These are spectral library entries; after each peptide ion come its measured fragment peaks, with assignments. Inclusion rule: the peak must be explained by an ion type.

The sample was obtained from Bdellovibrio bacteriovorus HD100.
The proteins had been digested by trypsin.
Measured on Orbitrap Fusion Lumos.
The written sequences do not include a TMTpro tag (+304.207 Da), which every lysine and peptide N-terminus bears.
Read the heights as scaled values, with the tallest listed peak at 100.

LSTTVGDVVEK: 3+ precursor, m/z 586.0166
#1 580.362 [100%] "y2"
#2 978.541 [86%] "b7"
#3 451.319 [71%] "y1"
#4 707.425 [64%] "b4"
#5 679.430 [58%] "y3"
#6 689.414 [43%] "b4-H2O"
#7 606.377 [19%] "b3"
#8 418.298 [17%] "b1"
#9 562.352 [16%] "y2-H2O"
#10 272.124 [15%] "internal VGD"
#11 588.368 [13%] "b3-H2O"
#12 806.492 [13%] "b5"
#13 505.330 [12%] "b2"
#14 1077.609 [10%] "b8"
#15 305.214 [9%] "cleaved tag"
#16 863.517 [8%] "b6"
#17 778.499 [8%] "y4"
#18 788.477 [8%] "b5-H2O"
#19 669.868 [7%] "y10²⁺"
#20 201.123 [6%] "internal TV"
#21 281.679 [5%] "y2-H2O²⁺"
#22 950.545 [4%] "y6"
#23 373.172 [4%] "internal TVGD"
#24 229.118 [4%] "internal VE"
#25 487.322 [2%] "b2-H2O"
#26 578.381 [2%] "a3"
Estimated probability: 99%

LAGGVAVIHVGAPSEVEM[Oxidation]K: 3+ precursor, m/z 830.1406
#1 985.634 [100%] "b8"
#2 872.550 [96%] "b7"
#3 773.482 [89%] "b6"
#4 561.850 [84%] "b9²⁺"
#5 110.071 [57%] "imm. H"
#6 1075.593 [49%] "y7-CH4SO"
#7 639.895 [43%] "b11²⁺"
#8 1203.651 [36%] "y9-CH4SO"
#9 702.446 [35%] "b5"
#10 675.413 [34%] "b12²⁺"
#11 1139.592 [31%] "y7"
#12 611.384 [28%] "b10²⁺"
#13 1267.650 [28%] "y9"
#14 451.319 [22%] "y1"
#15 418.298 [21%] "b1"
#16 663.398 [18%] "y3-CH4SO"
#17 603.377 [17%] "b4"
#18 534.356 [17%] "y2-CH4SO"
#19 727.396 [15%] "y3"
#20 1302.722 [11%] "y10-CH4SO"
#21 762.465 [11%] "y4-CH4SO"
#22 365.192 [11%] "internal HVGA"
#23 305.214 [11%] "cleaved tag"
#24 489.335 [10%] "b2"
#25 808.806 [10%] "p-CH4SO³⁺"
#26 598.352 [9%] "y2"
#27 826.464 [9%] "y4"
#28 1146.632 [9%] "y8-CH4SO"
#29 1439.769 [8%] "y11-CH4SO"
#30 1367.716 [8%] "y10 isotope"
#31 237.134 [7%] "internal HV"
#32 570.303 [7%] "y7²⁺"
#33 1366.720 [7%] "y10"
#34 1122.696 [7%] "b9"
#35 209.139 [7%] "internal HV-CO"
#36 251.150 [6%] "internal IH"
#37 1210.625 [6%] "y8"
#38 390.303 [6%] "a1"
#39 978.547 [5%] "y6-CH4SO"
#40 294.156 [5%] "internal HVG"
#41 1349.828 [5%] "b12"
Estimated probability: 99%

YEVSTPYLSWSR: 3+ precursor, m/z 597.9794
#1 908.460 [100%] "y7"
#2 648.345 [66%] "y5"
#3 811.408 [55%] "y6"
#4 535.261 [50%] "y4"
#5 765.408 [48%] "b4-H2O"
#6 468.277 [44%] "b1"
#7 696.387 [44%] "b3"
#8 783.419 [23%] "b4"
#9 866.457 [15%] "b5-H2O"
#10 884.468 [12%] "b5"
#11 569.324 [11%] "a2"
#12 305.213 [9%] "cleaved tag"
#13 1096.535 [8%] "y9"
#14 245.124 [6%] "y2-NH3"
#15 374.207 [6%] "internal PYL"
#16 890.451 [6%] "y7-H2O"
#17 1009.508 [6%] "y8"
#18 891.436 [4%] "y7-NH3"
#19 856.471 [4%] "a5"
#20 1144.580 [4%] "b7"
Estimated probability: 99%

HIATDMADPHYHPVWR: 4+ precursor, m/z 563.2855
#1 442.273 [100%] "b1"
#2 557.318 [64%] "y4"
#3 694.377 [61%] "y5"
#4 421.738 [59%] "b5²⁺"
#5 857.435 [57%] "y6"
#6 546.279 [42%] "y8²⁺"
#7 305.213 [25%] "cleaved tag"
#8 497.753 [19%] "y7²⁺"
#9 414.278 [18%] "a1"
#10 555.356 [17%] "b2"
#11 313.701 [15%] "b3²⁺"
#12 412.731 [15%] "b5-H2O²⁺"
#13 1091.554 [14%] "y8"
#14 221.640 [12%] "b1²⁺"
#15 278.182 [12%] "b2²⁺"
#16 994.501 [7%] "y7"
Estimated probability: 99%

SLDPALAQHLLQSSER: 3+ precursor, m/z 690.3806
#1 620.357 [100%] "b3"
#2 788.446 [64%] "b5"
#3 832.452 [50%] "y7"
#4 719.367 [49%] "y6"
#5 969.509 [46%] "y8"
#6 1168.607 [26%] "y10"
#7 110.071 [24%] "imm. H"
#8 606.283 [19%] "y5"
#9 1097.568 [18%] "y9"
#10 1100.624 [16%] "b8"
#11 1449.783 [16%] "y13"
#12 972.565 [16%] "b7"
#13 619.346 [14%] "b9²⁺"
#14 901.534 [13%] "b6"
#15 725.391 [12%] "y13²⁺"
#16 175.119 [12%] "y1"
#17 485.259 [12%] "y8²⁺"
#18 478.225 [11%] "y4"
#19 1080.547 [9%] "y9-NH3"
#20 505.331 [8%] "b2"
#21 1281.691 [8%] "y11"
#22 540.280 [7%] "y9-H2O²⁺"
#23 305.214 [7%] "cleaved tag"
#24 760.452 [7%] "a5"
#25 675.890 [6%] "b10²⁺"
#26 392.247 [6%] "b1"
#27 251.150 [5%] "internal HL"
#28 641.349 [5%] "y11²⁺"
#29 873.536 [5%] "a6"
#30 716.883 [4%] "y13-NH3²⁺"
#31 589.256 [4%] "y5-NH3"
#32 223.155 [4%] "internal HL-CO"
#33 952.482 [4%] "y8-NH3"
#34 282.181 [4%] "internal PAL"
#35 337.161 [3%] "internal AQH"
#36 353.217 [3%] "internal PALA"
#37 1151.576 [3%] "y10-NH3"
Estimated probability: 99%

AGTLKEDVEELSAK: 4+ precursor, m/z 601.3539
#1 662.390 [100%] "b7²⁺"
#2 451.320 [77%] "y1"
#3 516.313 [48%] "b3-H2O"
#4 376.250 [48%] "b1"
#5 522.356 [45%] "y2"
#6 609.386 [45%] "y3"
#7 776.445 [34%] "b9²⁺"
#8 540.356 [31%] "b5²⁺"
#9 711.924 [29%] "b8²⁺"
#10 840.965 [26%] "b10²⁺"
#11 534.319 [18%] "b3"
#12 604.876 [14%] "b6²⁺"
#13 962.549 [12%] "y6-H2O"
#14 305.214 [12%] "cleaved tag"
#15 481.775 [10%] "y6-H2O²⁺"
Estimated probability: 99%